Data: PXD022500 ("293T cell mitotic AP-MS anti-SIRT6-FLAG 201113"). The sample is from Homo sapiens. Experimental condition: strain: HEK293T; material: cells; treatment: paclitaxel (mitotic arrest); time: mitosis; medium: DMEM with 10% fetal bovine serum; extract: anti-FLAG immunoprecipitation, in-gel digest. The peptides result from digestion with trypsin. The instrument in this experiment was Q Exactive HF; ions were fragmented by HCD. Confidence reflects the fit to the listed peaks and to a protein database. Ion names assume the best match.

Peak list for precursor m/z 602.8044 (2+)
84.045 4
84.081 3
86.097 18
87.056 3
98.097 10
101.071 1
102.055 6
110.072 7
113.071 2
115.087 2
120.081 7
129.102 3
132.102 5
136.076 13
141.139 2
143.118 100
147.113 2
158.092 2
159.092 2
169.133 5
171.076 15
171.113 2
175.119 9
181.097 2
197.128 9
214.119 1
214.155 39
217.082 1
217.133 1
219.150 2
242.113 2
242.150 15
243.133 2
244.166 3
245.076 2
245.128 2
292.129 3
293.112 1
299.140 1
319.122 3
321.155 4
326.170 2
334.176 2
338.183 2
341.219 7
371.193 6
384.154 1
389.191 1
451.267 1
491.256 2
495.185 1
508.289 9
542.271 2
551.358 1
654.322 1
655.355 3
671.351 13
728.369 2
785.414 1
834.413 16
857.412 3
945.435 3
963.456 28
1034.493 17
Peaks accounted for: 175.119 -> y1 +R | 338.183 -> y2 +Y | 451.267 -> y3 +L | 508.289 -> y4 +G | 671.351 -> y5 +Y | 834.413 -> y6 +Y | 963.456 -> y7 +E | 1034.493 -> y8 +A | 171.113 -> b1 +(cam)-L | 242.150 -> b2 +A | 371.193 -> b3 +E | 158.092 -> y1-NH3 | 321.155 -> y2-NH3 | 491.256 -> y4-NH3 | 654.322 -> y5-NH3 | 143.118 -> a1 | 214.155 -> a2 | 293.112 -> int. EY | 334.176 -> int. YGL | 384.154 -> int. YYG | 84.045 -> imm. E-H2O | 86.097 -> imm. L/I | 102.055 -> imm. E | 136.076 -> imm. Y
Proposed peptide: (cam)-LAEYYGLYR
Confidence in the match: 85%
Modifications: carbamidomethylation on the N-terminus | Elemental formula: C57H81N13O16 | Monoisotopic mass: 1203.5924 Da | Precursor error: +1.5 ppm | Intensity explained: 71% | Bonds covered: 8 of 8 | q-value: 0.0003 | Organism: Homo sapiens | Precursor neutral mass: 1203.594 Da